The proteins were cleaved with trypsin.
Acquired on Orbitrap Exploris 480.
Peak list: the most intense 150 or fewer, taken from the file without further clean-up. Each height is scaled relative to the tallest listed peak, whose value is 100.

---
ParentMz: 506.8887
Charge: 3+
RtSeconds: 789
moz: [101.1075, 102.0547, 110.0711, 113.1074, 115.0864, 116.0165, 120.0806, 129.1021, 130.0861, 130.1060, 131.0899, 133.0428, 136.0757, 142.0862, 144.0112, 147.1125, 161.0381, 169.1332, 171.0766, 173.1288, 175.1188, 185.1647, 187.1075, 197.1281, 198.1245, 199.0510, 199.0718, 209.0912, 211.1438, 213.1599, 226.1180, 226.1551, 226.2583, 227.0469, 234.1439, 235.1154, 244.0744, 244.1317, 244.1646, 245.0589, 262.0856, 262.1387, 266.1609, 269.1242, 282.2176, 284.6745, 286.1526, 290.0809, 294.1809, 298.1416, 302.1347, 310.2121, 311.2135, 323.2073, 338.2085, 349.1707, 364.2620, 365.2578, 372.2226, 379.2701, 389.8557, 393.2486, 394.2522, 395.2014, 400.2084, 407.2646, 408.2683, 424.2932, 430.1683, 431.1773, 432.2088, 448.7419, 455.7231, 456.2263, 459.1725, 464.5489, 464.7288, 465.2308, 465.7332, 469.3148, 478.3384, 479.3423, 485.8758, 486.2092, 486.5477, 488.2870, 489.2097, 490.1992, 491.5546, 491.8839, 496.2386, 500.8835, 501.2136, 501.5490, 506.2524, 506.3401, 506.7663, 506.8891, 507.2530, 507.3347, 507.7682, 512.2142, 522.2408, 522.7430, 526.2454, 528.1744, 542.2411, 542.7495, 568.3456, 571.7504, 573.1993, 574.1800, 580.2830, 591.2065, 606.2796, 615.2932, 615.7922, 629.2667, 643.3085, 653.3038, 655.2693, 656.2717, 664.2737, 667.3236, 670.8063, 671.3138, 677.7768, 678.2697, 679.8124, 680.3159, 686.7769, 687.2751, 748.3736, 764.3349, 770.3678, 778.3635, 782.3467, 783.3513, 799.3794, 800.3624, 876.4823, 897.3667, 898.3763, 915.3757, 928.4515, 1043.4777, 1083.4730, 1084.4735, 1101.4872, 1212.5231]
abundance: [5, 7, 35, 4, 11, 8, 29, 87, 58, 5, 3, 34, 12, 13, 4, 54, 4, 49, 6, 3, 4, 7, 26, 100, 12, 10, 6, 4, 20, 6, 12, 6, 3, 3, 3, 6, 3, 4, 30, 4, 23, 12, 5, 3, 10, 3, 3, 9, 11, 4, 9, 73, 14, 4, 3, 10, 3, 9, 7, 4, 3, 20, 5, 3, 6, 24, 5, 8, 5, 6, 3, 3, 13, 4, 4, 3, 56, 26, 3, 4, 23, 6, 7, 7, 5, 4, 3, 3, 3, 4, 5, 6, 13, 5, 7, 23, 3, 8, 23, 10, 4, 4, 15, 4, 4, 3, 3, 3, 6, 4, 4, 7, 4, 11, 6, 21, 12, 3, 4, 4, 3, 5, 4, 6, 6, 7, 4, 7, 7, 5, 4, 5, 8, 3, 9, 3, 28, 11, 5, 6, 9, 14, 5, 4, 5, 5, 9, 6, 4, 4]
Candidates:
* C[Carbamidomethyl]EK[Carboxymethyl]DERFFSDK 0.75
Neutral mass: 1517.644 Da
Peak annotations:
129.1021  y1-H2O
130.0861  y1-NH3
464.7288  y7++
147.1125  y1
133.0428  a1
120.0806  imm(F)
465.2308  y7++ 13C
262.0856  a2
615.2932  y9++
522.2408  y8++
501.2136  precursor-NH3+++
455.7231  y7-H2O++
262.1387  y2
615.7922  y9++ 13C
591.2065  b4
349.1707  y3
290.0809  b2
506.8891  precursor+++
574.1800  b4-NH3
679.8124  y10++
678.2697  b10-NH3++
102.0547  imm(E)
671.3138  y10-H2O++ 13C
431.1773  int EK[Carboxymethyl]D
400.2084  y6++
500.8835  precursor-H2O+++
670.8063  y10-H2O++
680.3159  y10++ 13C
501.5490  precursor-NH3+++ 13C
130.1060  y1-H2O 13C
496.2386  y4
687.2751  b10++ 13C
928.4515  y7
101.1075  imm(K)
430.1683  b6-NH3++
1043.4777  y8
643.3085  y5
456.2263  y7-H2O++ 13C
244.1317  y2-H2O
686.7769  b10++
522.7430  y8++ 13C
512.2142  b7++
573.1993  b4-H2O
677.7768  b10-H2O++
580.2830  int ERFF
131.0899  y1-NH3 13C
629.2667  b9++
465.7332  y7++ 13C2